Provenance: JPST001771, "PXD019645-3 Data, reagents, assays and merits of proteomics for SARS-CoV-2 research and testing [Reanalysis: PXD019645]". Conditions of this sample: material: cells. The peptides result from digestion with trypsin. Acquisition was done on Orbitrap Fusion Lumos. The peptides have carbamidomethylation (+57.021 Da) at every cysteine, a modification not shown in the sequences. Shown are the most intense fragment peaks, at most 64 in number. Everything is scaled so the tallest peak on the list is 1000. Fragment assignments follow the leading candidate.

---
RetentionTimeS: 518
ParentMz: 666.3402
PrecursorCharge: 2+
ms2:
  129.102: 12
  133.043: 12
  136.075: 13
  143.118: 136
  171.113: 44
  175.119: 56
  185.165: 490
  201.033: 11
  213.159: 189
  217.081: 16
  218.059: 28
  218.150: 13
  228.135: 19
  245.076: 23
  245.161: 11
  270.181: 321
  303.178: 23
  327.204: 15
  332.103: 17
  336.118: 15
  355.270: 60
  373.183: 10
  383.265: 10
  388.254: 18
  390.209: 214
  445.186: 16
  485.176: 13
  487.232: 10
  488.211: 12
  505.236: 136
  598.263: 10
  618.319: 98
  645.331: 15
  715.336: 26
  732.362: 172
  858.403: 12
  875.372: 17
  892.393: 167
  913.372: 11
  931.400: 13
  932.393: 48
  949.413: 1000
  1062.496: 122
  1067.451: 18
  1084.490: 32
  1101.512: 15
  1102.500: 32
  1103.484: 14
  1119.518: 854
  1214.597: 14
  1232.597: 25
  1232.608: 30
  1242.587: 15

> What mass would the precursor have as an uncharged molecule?
1330.666 Da, calculated as (m/z − 1.00728) × 2.

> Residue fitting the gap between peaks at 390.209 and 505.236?
They sit 115.027 apart, and that matches aspartate (D) (residue mass 115.027).

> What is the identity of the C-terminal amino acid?
Arginine, written R.

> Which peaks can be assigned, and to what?
  175.119 y1
  303.178 y2
  390.209 y3
  505.236 y4
  618.319 y5
  732.362 y6
  892.393 y7
  949.413 y8
  1062.496 y9
  1119.518 y10
  1232.608 y11
  213.159 b2
  270.181 b3
  383.265 b4
  373.183 y3-NH3
  488.211 y4-NH3
  715.336 y6-NH3
  875.372 y7-NH3
  931.400 y8-H2O
  932.393 y8-NH3
  1101.512 y10-H2O
  1102.500 y10-NH3
  1214.597 y11-H2O
  185.165 a2
  355.270 a4
  143.118 int. IG-CO
  171.113 int. IG
  218.059 int. GC
  228.135 int. NL
  332.103 int. GCN
  445.186 int. IGCN
  133.043 Imm-C(cam)

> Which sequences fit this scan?
VIGIGCNLDSQR - 99%

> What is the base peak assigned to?
The peak at m/z 949.413 is the ion y8, which here means the last 8 residues (GCNLDSQR), charge 1+.

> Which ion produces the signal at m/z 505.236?
m/z 505.236, ion y4, the last 4 residues (DSQR), charge 1+.

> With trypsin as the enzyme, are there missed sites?
Missed sites: 0.